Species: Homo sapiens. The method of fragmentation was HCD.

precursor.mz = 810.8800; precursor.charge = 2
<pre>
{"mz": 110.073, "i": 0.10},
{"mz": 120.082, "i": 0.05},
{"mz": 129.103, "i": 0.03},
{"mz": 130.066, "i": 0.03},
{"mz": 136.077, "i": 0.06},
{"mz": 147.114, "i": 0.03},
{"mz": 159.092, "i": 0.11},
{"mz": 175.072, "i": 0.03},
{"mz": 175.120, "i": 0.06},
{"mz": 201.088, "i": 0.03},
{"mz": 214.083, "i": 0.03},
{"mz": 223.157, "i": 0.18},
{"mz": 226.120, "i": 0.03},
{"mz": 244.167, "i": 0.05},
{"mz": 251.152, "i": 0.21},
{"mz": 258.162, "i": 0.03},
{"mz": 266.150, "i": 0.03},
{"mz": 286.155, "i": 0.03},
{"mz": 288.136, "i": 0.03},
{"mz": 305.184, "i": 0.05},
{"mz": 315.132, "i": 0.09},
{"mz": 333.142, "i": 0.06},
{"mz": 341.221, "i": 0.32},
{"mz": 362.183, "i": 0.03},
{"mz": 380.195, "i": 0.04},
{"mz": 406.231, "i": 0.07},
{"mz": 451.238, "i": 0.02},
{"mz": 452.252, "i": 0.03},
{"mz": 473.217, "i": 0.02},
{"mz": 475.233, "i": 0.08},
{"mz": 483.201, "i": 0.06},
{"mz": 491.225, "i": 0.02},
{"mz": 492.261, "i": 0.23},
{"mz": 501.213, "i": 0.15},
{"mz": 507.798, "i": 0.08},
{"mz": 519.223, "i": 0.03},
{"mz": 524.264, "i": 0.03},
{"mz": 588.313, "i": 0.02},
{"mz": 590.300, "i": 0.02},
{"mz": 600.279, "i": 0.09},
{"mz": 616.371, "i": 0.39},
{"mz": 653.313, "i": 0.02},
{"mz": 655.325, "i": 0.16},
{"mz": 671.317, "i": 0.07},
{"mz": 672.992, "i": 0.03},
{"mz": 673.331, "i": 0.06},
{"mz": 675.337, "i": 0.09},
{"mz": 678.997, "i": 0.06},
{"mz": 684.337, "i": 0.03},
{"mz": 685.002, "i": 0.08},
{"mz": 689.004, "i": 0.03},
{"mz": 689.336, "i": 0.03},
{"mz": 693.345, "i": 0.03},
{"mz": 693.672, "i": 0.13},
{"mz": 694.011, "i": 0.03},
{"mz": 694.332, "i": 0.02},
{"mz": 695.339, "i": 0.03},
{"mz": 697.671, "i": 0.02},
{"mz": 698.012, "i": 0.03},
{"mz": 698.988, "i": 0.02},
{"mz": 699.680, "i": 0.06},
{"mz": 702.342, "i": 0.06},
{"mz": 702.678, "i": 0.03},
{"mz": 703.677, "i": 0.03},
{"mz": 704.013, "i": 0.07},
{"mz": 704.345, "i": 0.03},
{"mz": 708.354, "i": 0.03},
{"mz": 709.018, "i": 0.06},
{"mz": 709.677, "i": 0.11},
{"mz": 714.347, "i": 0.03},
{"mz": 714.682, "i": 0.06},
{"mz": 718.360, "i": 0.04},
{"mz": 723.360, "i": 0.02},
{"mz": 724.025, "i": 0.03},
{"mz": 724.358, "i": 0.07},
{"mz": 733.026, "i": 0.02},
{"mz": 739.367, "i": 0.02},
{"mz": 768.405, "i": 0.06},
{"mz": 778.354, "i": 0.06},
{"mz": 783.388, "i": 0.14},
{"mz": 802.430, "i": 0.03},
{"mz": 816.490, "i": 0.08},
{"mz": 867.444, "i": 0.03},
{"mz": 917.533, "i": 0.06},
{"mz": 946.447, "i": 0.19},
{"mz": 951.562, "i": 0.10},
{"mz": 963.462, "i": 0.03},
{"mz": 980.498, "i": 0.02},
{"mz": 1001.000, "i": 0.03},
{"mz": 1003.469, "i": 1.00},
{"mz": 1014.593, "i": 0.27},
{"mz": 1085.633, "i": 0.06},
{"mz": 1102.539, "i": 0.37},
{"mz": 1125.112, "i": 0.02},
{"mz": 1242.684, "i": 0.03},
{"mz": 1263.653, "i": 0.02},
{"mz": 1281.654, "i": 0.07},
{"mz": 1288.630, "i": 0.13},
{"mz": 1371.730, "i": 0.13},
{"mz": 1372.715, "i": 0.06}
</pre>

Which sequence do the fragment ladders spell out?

The precursor, m/z 810.8800 with charge state 2+, has neutral mass 1619.745 Da.

Beginning at water plus a proton (19.018), read the y ions from the C-terminus:
y1 175.120: +156.102 = R
y? 492.261: +317.141 = a stretch that the mass alone does not identify
y? 655.325: +163.064 = Y
y? 783.388: +128.063 = Q
y? 946.447: +163.059 = Y
y? 1003.469: +57.022 = G
y? 1102.539: +99.070 = V
y? 1288.630: +186.091 = W
Delta mass, final y ion to intact peptide (MH+): 332.12 = a stretch that the mass alone does not identify

b-ion ladder, read starting at the N-terminus, from a single proton (1.007):
b2 175.072: +174.065 = tentatively S + S
b4 333.142: +158.070 = a mass that would fit A + S, or G + T
b5 519.223: +186.081 = W

Reading, N- to C-terminus: {174.065}{158.070}WVGYQY{317.141}R (unresolved stretches are given as masses).

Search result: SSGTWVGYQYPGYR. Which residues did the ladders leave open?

The gap of 174.065 is SS, calculated 174.064.
The gap of 158.070 is GT, calculated 158.069.
The gap of 317.141 is PGY, calculated 317.138.
Whole peptide: calculated 1619.737 Da, measured 1619.745.

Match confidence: 0.99
Assignments:
175.12: y1
492.26: y4
655.33: y5
783.39: y6
946.45: y7
1003.47: y8
1102.54: y9
1288.63: y10
695.34: y11^2
175.07: b2
333.14: b4
519.22: b5
475.23: y4-17
214.08: b3-18
315.13: b4-18
501.21: b5-18
600.28: b6-18
491.23: a5
136.08: immonium Y
159.09: immonium W